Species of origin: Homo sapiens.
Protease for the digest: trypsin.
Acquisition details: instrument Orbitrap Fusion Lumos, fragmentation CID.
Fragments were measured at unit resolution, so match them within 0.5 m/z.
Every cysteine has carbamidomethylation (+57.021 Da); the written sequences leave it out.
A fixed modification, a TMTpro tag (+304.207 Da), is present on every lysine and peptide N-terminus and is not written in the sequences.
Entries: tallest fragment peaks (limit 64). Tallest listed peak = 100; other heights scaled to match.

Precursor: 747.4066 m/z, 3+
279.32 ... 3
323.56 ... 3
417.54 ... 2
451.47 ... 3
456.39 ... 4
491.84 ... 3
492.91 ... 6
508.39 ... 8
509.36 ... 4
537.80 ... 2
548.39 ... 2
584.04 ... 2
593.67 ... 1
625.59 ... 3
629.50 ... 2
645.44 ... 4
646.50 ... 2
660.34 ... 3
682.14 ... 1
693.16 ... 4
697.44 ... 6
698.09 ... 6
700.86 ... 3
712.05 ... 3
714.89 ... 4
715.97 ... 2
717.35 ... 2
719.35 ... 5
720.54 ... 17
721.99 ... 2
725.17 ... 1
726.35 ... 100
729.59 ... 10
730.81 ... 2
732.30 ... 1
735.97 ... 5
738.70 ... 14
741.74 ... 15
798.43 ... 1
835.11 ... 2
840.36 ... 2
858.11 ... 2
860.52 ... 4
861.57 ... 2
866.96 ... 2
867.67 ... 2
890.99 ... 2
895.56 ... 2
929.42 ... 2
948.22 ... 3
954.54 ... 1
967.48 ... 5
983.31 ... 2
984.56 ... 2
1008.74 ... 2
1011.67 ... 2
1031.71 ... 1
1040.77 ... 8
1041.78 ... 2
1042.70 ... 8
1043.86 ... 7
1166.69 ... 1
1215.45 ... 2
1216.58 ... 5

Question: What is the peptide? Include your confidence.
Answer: CM[+15.9949]LDAALATLNTHGK
Reliability: firm

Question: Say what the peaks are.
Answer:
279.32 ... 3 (?)
323.56 ... 3 (?)
417.54 ... 2 (?)
451.47 ... 3 (y1+)
456.39 ... 4 (?)
491.84 ... 3 (?)
492.91 ... 6 (?)
508.39 ... 8 (y2+)
509.36 ... 4 (y2+ isotope)
537.80 ... 2 (?)
548.39 ... 2 (b7++)
584.04 ... 2 (?)
593.67 ... 1 (?)
625.59 ... 3 (?)
629.50 ... 2 (?)
645.44 ... 4 (y3+)
646.50 ... 2 (?)
660.34 ... 3 (?)
682.14 ... 1 (?)
693.16 ... 4 (?)
697.44 ... 6 (a3+)
698.09 ... 6 (?)
700.86 ... 3 (y11++)
712.05 ... 3 (?)
714.89 ... 4 (?)
715.97 ... 2 (?)
717.35 ... 2 (?)
719.35 ... 5 (?)
720.54 ... 17 (?)
721.99 ... 2 (?)
725.17 ... 1 (?)
726.35 ... 100 (?)
729.59 ... 10 (y4-NH3+)
730.81 ... 2 (?)
732.30 ... 1 (?)
735.97 ... 5 (?)
738.70 ... 14 (b11-H2O++)
741.74 ... 15 (precursor-H2O+++)
798.43 ... 1 (?)
835.11 ... 2 (?)
840.36 ... 2 (?)
858.11 ... 2 (?)
860.52 ... 4 (y5+)
861.57 ... 2 (y5+ isotope)
866.96 ... 2 (b13++)
867.67 ... 2 (?)
890.99 ... 2 (?)
895.56 ... 2 (b14++)
929.42 ... 2 (?)
948.22 ... 3 (?)
954.54 ... 1 (?)
967.48 ... 5 (?)
983.31 ... 2 (?)
984.56 ... 2 (?)
1008.74 ... 2 (?)
1011.67 ... 2 (?)
1031.71 ... 1 (?)
1040.77 ... 8 (?)
1041.78 ... 2 (?)
1042.70 ... 8 (?)
1043.86 ... 7 (?)
1166.69 ... 1 (?)
1215.45 ... 2 (?)
1216.58 ... 5 (?)

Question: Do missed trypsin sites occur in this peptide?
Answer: None.

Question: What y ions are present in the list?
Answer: y1, y2, y3, y5 and y11.

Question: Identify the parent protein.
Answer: Stalled ribosome sensor GCN1 (GCN1, Q92616), residues 1275 to 1289.